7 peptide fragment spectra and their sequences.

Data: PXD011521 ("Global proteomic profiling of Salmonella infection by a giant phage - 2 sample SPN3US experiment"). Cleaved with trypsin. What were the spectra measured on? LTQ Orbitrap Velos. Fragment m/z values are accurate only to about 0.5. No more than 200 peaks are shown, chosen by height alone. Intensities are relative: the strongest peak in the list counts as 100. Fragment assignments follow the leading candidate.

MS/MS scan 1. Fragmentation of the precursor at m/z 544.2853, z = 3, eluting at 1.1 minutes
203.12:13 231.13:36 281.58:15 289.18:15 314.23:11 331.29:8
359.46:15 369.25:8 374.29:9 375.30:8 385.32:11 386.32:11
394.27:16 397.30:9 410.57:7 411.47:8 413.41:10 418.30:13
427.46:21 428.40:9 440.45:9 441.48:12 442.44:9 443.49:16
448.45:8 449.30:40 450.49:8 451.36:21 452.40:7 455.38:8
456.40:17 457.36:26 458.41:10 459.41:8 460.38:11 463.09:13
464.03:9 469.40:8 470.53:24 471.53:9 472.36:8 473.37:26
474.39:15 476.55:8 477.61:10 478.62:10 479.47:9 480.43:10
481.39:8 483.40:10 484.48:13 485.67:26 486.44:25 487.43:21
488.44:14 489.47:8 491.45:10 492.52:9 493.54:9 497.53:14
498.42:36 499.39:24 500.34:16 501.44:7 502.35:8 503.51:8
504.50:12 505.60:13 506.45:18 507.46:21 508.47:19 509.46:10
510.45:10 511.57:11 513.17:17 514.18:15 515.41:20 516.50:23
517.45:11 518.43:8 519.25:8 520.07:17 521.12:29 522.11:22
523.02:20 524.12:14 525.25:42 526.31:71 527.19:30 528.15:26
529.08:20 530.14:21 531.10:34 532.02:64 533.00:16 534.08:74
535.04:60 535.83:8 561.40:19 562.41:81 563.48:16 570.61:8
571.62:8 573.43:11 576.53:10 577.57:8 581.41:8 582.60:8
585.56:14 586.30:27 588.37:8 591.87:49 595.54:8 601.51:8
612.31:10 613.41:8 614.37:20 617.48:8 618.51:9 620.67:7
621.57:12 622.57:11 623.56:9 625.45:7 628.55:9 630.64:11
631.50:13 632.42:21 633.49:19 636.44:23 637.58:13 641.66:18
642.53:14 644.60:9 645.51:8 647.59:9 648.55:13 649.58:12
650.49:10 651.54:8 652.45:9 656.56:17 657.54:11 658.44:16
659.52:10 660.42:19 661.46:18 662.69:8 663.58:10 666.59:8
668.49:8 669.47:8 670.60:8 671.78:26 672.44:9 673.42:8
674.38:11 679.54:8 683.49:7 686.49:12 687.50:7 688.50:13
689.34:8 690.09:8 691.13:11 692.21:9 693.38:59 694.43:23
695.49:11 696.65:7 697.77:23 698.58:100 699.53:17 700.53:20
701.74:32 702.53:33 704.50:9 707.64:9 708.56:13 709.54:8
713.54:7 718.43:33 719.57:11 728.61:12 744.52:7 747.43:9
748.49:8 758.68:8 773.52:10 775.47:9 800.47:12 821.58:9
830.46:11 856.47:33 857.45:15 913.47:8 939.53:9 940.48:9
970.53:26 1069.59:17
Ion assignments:
mz,ion
289.18,y3 +GGR
449.30,y4 +C[Carbamidomethyl]
562.41,y5 +I
331.29,y6++ +V
718.43,y7 +G
588.37,y11++
456.40,b4
800.47,b7 +TEN
970.53,b9 +LG
1069.59,b10 +V
591.87,b11++ +I
668.49,b6-H2O
448.45,b8-H2O++
526.31,b10-H2O++
450.49,y4 13C
563.48,y5 13C
719.57,y7 13C
Sequences that fit:
1. LQTITENLGVIC[Carbamidomethyl]GGR [strong]
Precursor mass error: -10.3 ppm
Backbone bonds with an ion: 7 of 14
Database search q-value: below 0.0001

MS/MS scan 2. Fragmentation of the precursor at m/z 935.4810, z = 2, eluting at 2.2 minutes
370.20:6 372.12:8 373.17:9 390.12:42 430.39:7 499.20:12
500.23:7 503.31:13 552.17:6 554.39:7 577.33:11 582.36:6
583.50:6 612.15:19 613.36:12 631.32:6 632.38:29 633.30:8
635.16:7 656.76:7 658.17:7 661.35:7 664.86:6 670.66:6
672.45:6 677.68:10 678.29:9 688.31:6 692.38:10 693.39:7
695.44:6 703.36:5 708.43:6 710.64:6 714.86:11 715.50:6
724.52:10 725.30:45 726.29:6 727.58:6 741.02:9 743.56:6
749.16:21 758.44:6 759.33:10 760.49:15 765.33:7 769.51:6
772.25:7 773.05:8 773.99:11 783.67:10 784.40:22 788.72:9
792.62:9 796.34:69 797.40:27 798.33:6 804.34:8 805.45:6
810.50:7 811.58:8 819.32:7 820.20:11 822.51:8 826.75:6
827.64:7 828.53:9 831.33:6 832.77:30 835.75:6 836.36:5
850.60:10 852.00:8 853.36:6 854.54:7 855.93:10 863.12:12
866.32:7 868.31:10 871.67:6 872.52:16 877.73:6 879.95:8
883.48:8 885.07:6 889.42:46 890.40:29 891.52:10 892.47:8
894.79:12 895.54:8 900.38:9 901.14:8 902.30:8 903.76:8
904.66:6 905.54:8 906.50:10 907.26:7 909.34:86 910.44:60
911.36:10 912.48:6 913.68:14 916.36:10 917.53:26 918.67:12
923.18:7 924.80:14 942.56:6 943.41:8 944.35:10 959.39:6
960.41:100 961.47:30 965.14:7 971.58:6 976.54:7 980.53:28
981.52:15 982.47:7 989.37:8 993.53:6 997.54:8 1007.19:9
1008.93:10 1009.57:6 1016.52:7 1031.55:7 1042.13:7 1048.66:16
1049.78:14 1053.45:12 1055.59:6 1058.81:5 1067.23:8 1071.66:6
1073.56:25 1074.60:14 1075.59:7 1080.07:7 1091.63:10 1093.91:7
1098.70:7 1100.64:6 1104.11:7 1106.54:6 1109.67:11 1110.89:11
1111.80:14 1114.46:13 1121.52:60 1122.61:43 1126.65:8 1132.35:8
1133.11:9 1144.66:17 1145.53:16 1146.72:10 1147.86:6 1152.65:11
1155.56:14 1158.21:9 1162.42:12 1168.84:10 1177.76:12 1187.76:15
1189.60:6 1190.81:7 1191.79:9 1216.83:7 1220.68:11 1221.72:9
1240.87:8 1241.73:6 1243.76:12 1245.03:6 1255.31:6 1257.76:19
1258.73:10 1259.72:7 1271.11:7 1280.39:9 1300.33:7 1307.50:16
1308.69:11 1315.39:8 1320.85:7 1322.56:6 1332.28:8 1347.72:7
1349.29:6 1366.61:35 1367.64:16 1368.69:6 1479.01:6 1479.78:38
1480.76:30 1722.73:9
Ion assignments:
mz,ion
390.12,y3 +NEK
503.31,y4 +L
632.38,y5 +E
760.49,y6 +Q
889.42,y7 +E
960.41,y8 +A
1073.56,y9 +I
1144.66,y10 +A
1257.76,y11 +I
500.23,b4
797.40,b7 +IIA
373.17,y3-NH3
943.41,y8-NH3
1055.59,y9-H2O
708.43,b6-H2O
1220.68,b11-H2O
769.51,a7
633.30,y5 13C
798.33,b7 13C
890.40,y7 13C
961.47,y8 13C
1074.60,y9 13C
1145.53,y10 13C
1221.72,b11-H2O 13C
1258.73,y11 13C
Sequences that fit:
1. ELQEIIAIAEQELNEK [strong]
Precursor mass error: -13.7 ppm
Backbone bonds with an ion: 10 of 15
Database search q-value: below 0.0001

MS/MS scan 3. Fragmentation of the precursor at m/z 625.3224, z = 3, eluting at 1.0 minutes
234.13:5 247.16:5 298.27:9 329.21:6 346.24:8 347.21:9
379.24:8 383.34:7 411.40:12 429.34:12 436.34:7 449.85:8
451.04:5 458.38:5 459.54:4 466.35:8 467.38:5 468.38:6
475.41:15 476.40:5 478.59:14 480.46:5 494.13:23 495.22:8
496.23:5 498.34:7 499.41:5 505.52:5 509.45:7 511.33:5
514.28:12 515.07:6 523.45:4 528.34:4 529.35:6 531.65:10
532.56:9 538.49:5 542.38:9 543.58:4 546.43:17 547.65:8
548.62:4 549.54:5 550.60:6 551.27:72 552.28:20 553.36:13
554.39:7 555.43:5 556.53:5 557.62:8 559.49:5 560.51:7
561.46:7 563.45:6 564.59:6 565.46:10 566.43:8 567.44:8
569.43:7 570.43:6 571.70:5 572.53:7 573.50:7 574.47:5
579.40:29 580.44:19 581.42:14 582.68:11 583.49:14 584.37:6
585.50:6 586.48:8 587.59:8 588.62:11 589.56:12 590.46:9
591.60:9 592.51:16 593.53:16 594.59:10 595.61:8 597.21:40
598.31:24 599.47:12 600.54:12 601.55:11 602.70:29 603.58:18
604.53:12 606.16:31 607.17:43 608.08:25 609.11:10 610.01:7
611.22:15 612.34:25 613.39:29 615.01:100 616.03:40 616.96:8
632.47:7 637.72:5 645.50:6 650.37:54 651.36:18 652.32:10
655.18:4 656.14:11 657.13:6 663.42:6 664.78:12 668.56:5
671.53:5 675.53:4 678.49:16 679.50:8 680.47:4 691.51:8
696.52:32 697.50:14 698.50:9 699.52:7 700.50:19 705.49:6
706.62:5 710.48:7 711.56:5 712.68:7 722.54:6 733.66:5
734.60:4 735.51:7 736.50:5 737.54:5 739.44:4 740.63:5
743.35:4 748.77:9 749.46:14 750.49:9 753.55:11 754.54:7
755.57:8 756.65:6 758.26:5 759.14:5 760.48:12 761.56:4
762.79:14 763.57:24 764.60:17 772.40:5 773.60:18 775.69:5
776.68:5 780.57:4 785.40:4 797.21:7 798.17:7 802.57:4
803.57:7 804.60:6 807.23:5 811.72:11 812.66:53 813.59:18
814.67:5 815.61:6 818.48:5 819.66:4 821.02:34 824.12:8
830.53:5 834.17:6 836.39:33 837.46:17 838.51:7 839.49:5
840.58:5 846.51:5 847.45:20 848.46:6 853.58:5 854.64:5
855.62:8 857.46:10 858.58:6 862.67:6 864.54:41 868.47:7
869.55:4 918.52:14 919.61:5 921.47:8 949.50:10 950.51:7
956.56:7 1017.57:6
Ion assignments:
mz,ion
234.13,y2 +SK
347.21,y3 +L
475.41,y4 +Q
546.43,y5 +A
760.48,y7 +DV
847.45,y8 +S
918.52,y9 +A
1017.57,y10 +V
696.52,y13++ +QVM[Oxidation]
773.60,y15++ +PG
611.22,b6
710.48,b7 +V
857.46,b8 +M[Oxidation]
956.56,b9 +V
514.28,b10++ +A
615.01,b12++ +SD
700.50,b14++ +VA
821.02,b16++ +QL
864.54,b17++ +S
476.40,y4 13C
761.56,y7 13C
848.46,y8 13C
858.58,b8 13C
919.61,y9 13C
Sequences that fit:
1. QVTPGQVM[Oxidation]VASDVAQLSK [strong]
Precursor mass error: -8.6 ppm
Backbone bonds with an ion: 14 of 17
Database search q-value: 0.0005

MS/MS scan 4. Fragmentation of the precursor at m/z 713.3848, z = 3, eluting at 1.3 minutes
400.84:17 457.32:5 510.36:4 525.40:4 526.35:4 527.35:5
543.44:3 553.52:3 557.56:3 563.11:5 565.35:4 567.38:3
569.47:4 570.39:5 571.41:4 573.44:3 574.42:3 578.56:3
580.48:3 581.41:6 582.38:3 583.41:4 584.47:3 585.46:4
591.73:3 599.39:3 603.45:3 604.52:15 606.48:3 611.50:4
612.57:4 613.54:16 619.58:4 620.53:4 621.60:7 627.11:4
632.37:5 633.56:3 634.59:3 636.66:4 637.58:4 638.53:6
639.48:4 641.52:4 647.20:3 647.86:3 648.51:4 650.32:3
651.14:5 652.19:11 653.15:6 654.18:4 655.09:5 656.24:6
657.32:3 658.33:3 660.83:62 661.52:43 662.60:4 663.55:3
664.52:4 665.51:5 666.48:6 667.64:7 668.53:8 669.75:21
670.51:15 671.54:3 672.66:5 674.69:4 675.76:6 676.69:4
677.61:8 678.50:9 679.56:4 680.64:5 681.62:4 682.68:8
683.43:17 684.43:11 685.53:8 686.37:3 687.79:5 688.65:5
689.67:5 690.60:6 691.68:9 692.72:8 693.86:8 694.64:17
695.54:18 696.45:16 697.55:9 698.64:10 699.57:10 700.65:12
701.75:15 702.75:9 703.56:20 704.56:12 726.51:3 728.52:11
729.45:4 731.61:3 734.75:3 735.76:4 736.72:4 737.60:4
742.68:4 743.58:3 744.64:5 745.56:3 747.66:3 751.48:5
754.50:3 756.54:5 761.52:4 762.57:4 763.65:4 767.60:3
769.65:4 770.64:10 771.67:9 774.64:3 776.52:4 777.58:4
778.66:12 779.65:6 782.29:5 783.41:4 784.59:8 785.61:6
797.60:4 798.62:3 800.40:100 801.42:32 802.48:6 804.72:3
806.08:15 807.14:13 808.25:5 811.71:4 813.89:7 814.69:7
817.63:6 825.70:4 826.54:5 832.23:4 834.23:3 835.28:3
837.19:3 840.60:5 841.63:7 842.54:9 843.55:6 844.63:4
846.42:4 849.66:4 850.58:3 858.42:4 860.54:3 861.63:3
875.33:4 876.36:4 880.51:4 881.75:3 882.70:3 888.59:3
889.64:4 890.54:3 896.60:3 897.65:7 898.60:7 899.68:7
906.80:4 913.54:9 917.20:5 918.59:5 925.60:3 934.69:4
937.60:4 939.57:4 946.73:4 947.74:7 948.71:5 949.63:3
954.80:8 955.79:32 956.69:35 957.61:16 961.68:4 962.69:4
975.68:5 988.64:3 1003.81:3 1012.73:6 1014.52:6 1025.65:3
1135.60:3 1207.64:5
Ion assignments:
mz,ion
632.37,y5
703.56,y6 +A
800.40,y7 +P
400.84,y7++
913.54,y8 +L
728.52,y13++
683.43,b6
1025.65,b9 +TIQ
613.54,b11++ +VT
604.52,b11-H2O++
660.83,b12-H2O++
801.42,y7 13C
Sequences that fit:
1. VDNQLLTIQVTLPADNQQK [very strong]
Precursor mass error: -2.5 ppm
Backbone bonds with an ion: 6 of 18
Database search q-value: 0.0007

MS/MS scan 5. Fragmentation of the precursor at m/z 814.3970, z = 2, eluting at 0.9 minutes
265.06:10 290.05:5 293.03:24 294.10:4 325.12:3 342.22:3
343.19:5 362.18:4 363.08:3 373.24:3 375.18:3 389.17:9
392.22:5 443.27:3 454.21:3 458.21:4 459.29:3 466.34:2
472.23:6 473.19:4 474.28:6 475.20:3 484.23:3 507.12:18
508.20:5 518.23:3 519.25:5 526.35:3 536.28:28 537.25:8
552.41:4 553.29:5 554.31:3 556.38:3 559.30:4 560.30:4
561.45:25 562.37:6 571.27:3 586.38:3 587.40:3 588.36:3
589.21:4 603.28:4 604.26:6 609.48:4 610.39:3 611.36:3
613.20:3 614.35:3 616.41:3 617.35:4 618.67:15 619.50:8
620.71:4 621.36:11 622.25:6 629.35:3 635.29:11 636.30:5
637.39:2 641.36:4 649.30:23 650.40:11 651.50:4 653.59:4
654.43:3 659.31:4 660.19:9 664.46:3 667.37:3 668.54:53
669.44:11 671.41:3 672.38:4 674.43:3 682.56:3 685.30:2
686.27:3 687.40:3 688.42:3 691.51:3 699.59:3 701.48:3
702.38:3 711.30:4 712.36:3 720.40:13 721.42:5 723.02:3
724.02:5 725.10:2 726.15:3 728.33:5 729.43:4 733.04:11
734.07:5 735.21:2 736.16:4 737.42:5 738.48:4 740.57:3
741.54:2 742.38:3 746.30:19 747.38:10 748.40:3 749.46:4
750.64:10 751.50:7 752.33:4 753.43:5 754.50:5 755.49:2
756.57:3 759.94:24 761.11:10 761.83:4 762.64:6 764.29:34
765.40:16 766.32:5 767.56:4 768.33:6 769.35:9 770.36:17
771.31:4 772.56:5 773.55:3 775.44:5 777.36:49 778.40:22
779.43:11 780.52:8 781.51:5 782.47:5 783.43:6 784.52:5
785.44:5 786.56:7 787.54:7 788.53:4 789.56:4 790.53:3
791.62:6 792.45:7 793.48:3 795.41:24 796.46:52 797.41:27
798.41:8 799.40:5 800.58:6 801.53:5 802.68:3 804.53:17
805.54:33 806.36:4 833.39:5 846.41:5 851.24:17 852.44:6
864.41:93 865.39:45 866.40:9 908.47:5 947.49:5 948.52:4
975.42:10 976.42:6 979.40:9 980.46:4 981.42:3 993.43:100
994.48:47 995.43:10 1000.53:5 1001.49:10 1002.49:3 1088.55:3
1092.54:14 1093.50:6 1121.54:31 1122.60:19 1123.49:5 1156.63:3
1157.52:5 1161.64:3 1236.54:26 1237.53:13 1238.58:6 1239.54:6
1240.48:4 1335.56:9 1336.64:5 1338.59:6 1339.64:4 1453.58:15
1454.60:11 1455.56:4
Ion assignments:
mz,ion
290.05,y2 +DR
389.17,y3 +V
536.28,y4 +F
649.30,y5 +L
720.40,y6 +A
777.36,y7 +G
864.41,y8 +S
993.43,y9 +E
1121.54,y10 +K
561.45,y10++
1236.54,y11 +D
618.67,y11++
1335.56,y12 +V
668.54,y12++
733.04,y13++ +E
293.03,b2 +YE
507.12,b4 +VD
635.29,b5 +K
764.29,b6 +E
851.24,b7 +S
979.40,b9 +GA
1092.54,b10 +L
1239.54,b11 +F
1338.59,b12 +V
1453.58,b13 +D
518.23,y4-H2O
846.41,y8-H2O
975.42,y9-H2O
746.30,b6-H2O
265.06,a2
805.54,prec-H2O++
508.20,b4 13C
537.25,y4 13C
636.30,b5 13C
650.40,y5 13C
721.42,y6 13C
747.38,b6-H2O 13C
765.40,b6 13C
778.40,y7 13C
852.44,b7 13C
865.39,y8 13C
980.46,b9 13C
994.48,y9 13C
1093.50,b10 13C
1122.60,y10 13C
1237.53,y11 13C
1240.48,b11 13C
1336.64,y12 13C
1339.64,b12 13C
1454.60,b13 13C
Sequences that fit:
1. YEVDKESGALFVDR [very strong]
Precursor mass error: -5.8 ppm
Backbone bonds with an ion: 13 of 13
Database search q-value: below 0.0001

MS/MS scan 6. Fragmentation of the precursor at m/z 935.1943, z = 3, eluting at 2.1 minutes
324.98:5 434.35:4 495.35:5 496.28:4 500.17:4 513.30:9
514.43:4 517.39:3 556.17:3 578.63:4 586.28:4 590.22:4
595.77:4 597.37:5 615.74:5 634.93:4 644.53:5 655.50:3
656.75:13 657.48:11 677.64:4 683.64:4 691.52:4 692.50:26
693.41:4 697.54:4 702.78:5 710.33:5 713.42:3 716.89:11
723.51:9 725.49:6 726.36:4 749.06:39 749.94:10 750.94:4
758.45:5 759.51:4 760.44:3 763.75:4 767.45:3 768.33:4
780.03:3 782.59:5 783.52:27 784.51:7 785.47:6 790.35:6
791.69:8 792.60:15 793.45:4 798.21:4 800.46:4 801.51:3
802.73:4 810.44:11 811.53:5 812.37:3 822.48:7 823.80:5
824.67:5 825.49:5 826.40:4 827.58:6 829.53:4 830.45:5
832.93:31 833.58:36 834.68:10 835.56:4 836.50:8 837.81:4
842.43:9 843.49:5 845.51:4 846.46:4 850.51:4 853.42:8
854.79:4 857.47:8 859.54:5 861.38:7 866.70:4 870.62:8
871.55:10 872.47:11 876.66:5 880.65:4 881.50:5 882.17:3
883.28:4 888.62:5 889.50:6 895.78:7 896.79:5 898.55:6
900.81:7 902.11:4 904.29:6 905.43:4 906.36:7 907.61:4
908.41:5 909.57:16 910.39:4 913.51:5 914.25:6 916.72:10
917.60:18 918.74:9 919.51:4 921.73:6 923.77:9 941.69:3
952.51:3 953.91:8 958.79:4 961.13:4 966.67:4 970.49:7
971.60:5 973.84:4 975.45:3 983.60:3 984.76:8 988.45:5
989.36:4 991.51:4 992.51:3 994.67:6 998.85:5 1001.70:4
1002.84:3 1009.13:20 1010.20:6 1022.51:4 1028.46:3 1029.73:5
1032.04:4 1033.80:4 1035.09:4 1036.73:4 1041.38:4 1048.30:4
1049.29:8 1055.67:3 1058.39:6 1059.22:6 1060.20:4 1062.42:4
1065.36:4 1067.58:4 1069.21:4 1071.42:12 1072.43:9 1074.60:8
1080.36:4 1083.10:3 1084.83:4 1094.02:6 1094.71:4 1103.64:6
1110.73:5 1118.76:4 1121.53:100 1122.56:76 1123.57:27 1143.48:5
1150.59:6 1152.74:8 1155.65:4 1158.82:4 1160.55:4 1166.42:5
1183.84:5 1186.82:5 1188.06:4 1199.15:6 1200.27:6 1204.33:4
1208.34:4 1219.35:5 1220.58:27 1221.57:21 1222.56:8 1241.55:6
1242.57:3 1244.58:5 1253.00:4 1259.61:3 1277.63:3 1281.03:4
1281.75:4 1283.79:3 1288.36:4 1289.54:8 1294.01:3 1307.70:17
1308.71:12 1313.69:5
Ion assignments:
mz,ion
723.51,y7
810.44,y8 +S
1121.53,y11 +PTI
1220.58,y12 +V
1307.70,y13 +S
917.60,y19++
513.30,b5
871.55,b9
970.49,b10 +V
1071.42,b11 +T
656.75,b14++ +GLA
692.50,b15++ +A
749.06,b16++ +L
792.60,b17++ +S
842.43,b18++ +V
783.52,b17-H2O++
832.93,b18-H2O++
811.53,y8 13C
971.60,b10 13C
1072.43,b11 13C
1122.56,y11 13C
1221.57,y12 13C
1308.71,y13 13C
Sequences that fit:
1. QTLAVSALSVTGLAALSVPTISFAASLSK [strong]
Precursor mass error: -4.7 ppm
Backbone bonds with an ion: 11 of 28
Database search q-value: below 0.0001

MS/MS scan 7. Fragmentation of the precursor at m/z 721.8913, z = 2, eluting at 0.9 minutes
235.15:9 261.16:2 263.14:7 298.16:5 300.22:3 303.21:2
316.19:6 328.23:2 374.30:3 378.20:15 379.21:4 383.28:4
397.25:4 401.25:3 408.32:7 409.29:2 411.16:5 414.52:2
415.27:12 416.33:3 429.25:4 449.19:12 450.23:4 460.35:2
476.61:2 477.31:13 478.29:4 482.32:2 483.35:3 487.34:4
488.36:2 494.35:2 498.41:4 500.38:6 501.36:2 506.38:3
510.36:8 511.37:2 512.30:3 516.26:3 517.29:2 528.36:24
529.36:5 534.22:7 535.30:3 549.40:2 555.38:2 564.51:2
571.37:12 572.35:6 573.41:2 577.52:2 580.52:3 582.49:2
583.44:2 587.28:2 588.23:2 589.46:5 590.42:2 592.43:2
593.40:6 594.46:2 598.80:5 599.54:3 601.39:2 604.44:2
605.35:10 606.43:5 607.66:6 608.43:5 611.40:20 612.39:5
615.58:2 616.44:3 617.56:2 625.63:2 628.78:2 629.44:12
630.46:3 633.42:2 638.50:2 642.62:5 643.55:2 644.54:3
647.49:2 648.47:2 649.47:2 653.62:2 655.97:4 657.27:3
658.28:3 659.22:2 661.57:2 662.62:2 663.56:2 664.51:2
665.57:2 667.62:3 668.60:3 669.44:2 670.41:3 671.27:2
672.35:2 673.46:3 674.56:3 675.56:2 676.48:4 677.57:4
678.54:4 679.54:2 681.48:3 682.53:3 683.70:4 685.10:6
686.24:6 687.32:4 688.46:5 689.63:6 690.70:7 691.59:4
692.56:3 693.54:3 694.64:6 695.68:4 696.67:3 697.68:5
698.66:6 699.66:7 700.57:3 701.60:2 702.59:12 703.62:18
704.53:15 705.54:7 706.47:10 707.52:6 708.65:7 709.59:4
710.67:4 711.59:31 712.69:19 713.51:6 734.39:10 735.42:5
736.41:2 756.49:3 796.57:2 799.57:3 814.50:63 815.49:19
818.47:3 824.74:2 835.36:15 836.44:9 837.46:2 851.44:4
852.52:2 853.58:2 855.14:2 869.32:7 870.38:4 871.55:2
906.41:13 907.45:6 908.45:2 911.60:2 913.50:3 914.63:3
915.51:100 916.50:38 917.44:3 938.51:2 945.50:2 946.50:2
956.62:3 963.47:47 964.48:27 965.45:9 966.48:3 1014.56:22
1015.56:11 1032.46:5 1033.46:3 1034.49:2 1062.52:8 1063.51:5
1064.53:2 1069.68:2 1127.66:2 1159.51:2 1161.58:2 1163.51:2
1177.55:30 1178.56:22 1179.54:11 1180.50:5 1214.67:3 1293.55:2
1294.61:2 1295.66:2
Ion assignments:
mz,ion
374.30,y3 +AQR
487.34,y4 +L
616.44,y5 +E
814.50,y7 +PT
915.51,y8 +T
1014.56,y9 +V
316.19,b3 +IDS
429.25,b4 +L
528.36,b5 +V
629.44,b6 +T
956.62,b9 +PTE
1069.68,b10 +L
298.16,b3-H2O
510.36,b5-H2O
611.40,b6-H2O
401.25,a4
500.38,a5
511.37,b5-H2O 13C
529.36,b5 13C
612.39,b6-H2O 13C
630.46,b6 13C
815.49,y7 13C
916.50,y8 13C
1015.56,y9 13C
Sequences that fit:
1. IDSLVTPTELAQR [very strong]
Precursor mass error: -6.7 ppm
Backbone bonds with an ion: 7 of 12
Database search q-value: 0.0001